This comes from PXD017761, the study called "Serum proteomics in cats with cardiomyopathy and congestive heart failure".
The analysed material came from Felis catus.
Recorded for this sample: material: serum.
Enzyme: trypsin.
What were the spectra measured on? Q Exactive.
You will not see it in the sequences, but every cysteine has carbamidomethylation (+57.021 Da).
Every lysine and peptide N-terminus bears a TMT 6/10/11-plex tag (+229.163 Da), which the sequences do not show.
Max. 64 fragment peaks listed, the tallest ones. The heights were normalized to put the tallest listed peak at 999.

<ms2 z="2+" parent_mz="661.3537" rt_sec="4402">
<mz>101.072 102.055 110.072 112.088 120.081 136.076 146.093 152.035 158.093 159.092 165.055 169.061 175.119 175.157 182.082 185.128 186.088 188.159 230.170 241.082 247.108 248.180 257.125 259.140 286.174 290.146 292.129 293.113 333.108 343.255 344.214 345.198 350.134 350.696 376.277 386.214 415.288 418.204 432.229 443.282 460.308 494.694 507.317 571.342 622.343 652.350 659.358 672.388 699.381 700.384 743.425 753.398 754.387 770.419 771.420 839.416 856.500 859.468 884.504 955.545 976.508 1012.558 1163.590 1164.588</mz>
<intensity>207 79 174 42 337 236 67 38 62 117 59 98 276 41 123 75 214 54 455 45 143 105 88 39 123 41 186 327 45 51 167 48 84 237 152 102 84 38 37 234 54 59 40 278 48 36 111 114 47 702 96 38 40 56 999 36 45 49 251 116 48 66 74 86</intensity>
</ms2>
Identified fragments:
y_1 +Y: 182.082
b_1 +N: 344.214
b_2 +V: 443.282
b_3 +Q: 571.342
b_4 +E: 700.384
b_5 +A: 771.420
b_6 +I: 884.504
b_7 +A: 955.545
b_8 +G: 1012.558
y_2-H2O: 292.129
y_2-NH3: 293.113
y_3-NH3: 350.134
b_5-NH3: 754.387
a_2: 415.288
a_4: 672.388
a_5: 743.425
precursor-H2O²⁺: 652.350
internal GQ-CO: 158.093
internal AI: 185.128
internal GQ: 186.088
internal AGQ: 257.125
imm. Q: 101.072
imm. E: 102.055
imm. Y: 136.076
intact tag: 230.170
Best match: NVQEAIAGQY (confidence 99%)
Mods: only the fixed ones
Formula: C55[13C]4H93N14[15N]O19
Intensity explained: 62%
Cleavages seen: 9 of 9
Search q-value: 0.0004
From protein: Inter-alpha-trypsin inhibitor heavy chain 4 (ITIH4, A0ABI7XZM6)
Residues: 455-464
Taxon: Felis catus
Observed mass: 1320.693 Da
Specificity: one end was not made by the enzyme
Residues whose order the peaks leave open: none